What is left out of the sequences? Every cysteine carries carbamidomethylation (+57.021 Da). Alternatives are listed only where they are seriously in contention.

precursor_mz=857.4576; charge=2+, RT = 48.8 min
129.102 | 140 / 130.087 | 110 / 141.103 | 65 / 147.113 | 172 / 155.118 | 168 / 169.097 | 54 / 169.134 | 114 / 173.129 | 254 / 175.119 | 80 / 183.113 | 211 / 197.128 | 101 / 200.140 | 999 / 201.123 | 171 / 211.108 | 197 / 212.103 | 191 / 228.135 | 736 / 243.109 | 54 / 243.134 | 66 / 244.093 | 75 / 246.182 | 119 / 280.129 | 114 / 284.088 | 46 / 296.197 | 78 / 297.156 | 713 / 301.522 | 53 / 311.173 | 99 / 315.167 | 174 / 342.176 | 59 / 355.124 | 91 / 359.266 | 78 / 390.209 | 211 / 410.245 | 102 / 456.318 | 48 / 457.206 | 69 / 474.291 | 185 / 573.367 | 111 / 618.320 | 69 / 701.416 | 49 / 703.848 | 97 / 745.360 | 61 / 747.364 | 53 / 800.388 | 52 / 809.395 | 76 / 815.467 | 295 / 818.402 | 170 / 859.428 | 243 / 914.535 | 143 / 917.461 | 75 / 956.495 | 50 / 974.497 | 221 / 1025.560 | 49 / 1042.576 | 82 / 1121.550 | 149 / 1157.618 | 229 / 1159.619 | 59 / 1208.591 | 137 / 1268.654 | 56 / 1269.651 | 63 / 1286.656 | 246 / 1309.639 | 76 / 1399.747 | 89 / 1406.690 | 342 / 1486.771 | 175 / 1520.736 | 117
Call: NLSIEDQVNQVDLVK - very strong, 99%
Modifications: none; Calculated monoisotopic mass: 1712.8945 Da; Precursor mass error: +3.6 ppm; Bonds covered: 13 of 14; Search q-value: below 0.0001; Source protein: Inosine-5'-monophosphate dehydrogenase (guaB, A0ABY6IA49); Protein's organism: Streptomyces peucetius; Observed mass: 1712.901 Da
Marked peaks: y1-H2O = 129.102, y1-NH3 = 130.087, y1 = 147.113, internal LS-CO = 173.129, internal LS-H2O = 183.113, a2 = 200.140, internal LS = 201.123, b2-NH3 = 211.108, b2 = 228.135, internal NQ = 243.109, internal IE = 243.134, internal DQ = 244.093, y2 = 246.182, b3-H2O = 297.156, b3 = 315.167, internal QVN = 342.176, y3 = 359.266, b4-H2O = 410.245, internal DQVN = 457.206, y4 = 474.291, y5 = 573.367, y6 = 701.416, b7 = 800.388, y7 = 815.467, y8 = 914.535, y9-NH3 = 1025.560, y9 = 1042.576, y10 = 1157.618, y11-H2O = 1268.654, y11-NH3 = 1269.651, y11 = 1286.656, y12 = 1399.747, y13 = 1486.771

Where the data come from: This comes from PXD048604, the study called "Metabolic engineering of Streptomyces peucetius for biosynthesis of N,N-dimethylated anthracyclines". The sample was obtained from Streptomyces peucetius subsp. caesius. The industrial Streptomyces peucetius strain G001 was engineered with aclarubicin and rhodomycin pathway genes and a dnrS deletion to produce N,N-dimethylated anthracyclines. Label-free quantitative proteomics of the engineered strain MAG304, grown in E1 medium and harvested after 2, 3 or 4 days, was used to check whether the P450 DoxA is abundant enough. enzyme=trypsin. Mass spectrometer: Q Exactive HF. Fragmentation method: HCD.